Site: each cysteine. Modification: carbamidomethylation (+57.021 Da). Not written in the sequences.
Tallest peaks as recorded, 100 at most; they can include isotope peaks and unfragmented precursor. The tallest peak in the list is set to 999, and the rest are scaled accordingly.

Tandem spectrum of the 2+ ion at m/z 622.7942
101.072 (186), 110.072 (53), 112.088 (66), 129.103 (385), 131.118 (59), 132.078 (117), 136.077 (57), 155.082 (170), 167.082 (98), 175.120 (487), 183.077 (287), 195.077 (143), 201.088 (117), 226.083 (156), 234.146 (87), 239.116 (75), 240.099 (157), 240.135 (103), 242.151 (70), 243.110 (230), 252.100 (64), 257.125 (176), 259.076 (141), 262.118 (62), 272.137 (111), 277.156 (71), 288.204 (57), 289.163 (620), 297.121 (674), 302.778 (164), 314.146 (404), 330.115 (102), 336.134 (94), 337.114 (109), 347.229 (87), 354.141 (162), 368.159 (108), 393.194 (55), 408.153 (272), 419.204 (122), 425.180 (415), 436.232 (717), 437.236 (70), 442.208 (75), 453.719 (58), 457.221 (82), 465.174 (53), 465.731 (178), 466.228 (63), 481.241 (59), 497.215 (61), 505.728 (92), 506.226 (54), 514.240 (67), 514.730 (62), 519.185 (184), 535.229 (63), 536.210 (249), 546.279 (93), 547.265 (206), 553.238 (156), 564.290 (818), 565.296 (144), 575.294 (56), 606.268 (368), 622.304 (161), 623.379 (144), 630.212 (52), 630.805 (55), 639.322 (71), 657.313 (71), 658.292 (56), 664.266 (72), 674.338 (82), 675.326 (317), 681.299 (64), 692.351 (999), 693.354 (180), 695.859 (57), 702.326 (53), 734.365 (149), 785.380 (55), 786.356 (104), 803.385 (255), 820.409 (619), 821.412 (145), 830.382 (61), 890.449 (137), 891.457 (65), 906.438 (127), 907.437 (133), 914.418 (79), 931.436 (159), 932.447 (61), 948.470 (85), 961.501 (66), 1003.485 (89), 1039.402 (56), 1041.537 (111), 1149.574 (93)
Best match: [-18.0106]-EANQQQQFNR
Match probability: 75%
Runners-up: something unlisted 25%
Measured neutral mass: 1243.574 Da
Annotation: 692.351 is y5+, 564.290 is y4+, 436.232 is y3+, 297.121 is b3+, 289.163 is y2+, 820.409 is y6+, 175.120 is y1+, 425.180 is b4+, 314.146 is int. ANQ, 675.326 is y5-NH3+, 183.077 is b2+, 408.153 is b4-NH3+, 803.385 is y6-NH3+, 536.210 is b5-NH3+, 243.110 is int. NQ, 547.265 is y4-NH3+, 101.072 is imm. Q, 693.354 is y5+ 13C, 257.125 is int. QQ, 155.082 is a2+, 931.436 is y7-NH3+, 553.238 is b5+, 821.412 is y6+ 13C, 565.296 is y4+ 13C, 419.204 is y3-NH3+, 272.137 is y2-NH3+, 546.279 is y4-H2O+, 948.470 is y7+, 442.208 is int. ANQQ, 664.266 is b6-NH3+, 437.236 is y3+ 13C, 112.088 is imm. R-NH3, 681.299 is b6+, 535.229 is b5-H2O+, 262.118 is int. FN, 932.447 is y7-NH3+ 13C

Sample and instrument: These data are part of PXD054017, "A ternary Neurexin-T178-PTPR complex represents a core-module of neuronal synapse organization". The study covers Mus musculus and Rattus norvegicus. Cleavage enzyme: trypsin. Fragmentation mode: HCD.